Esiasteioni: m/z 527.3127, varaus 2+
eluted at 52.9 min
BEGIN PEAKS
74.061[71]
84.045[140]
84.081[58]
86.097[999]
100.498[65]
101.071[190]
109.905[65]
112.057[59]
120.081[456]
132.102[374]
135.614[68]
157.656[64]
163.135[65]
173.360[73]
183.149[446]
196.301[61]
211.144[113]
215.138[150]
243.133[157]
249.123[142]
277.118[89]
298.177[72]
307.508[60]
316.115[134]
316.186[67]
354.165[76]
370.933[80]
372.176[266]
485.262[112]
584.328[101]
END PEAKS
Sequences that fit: {"LEEIVQPII": "very strong"}
Modifications: none
Bonds covered: 5 of 8
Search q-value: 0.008
Precursor neutral mass: 1052.611 Da
Identified fragments:
BEGIN PEAKS
74.061[71] ?
84.045[140] imm. E-H2O
84.081[58] ?
86.097[999] imm. L/I
100.498[65] ?
101.071[190] imm. Q
109.905[65] ?
112.057[59] ?
120.081[456] ?
132.102[374] y1
135.614[68] ?
157.656[64] ?
163.135[65] ?
173.360[73] ?
183.149[446] internal-PI-CO
196.301[61] ?
211.144[113] internal-PI
215.138[150] a2
243.133[157] b2
249.123[142] ?
277.118[89] ?
298.177[72] ?
307.508[60] ?
316.115[134] ?
316.186[67] ?
354.165[76] b3-H2O
370.933[80] ?
372.176[266] b3
485.262[112] b4
584.328[101] b5
END PEAKS

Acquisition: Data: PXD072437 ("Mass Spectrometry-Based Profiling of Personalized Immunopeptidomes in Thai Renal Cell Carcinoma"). The specimen is from Homo sapiens. Immunopeptidomes of renal cell carcinoma tumours from 13 patients were profiled to find tumour-specific HLA class I ligands and neoantigens. Patient exome sequencing gave personalised protein databases. Peptides were identified by database search and de novo sequencing, and each tumour's peptides were fractionated and run as a fraction series. Experimental condition: material: kidney tumour tissue; clinical group: renal cell carcinoma; extract: HLA class I immunopeptides (W6/32 immunoprecipitation); fraction: 6. The peptides were measured without protease digestion. The experiment used Q Exactive HF as its mass spectrometer.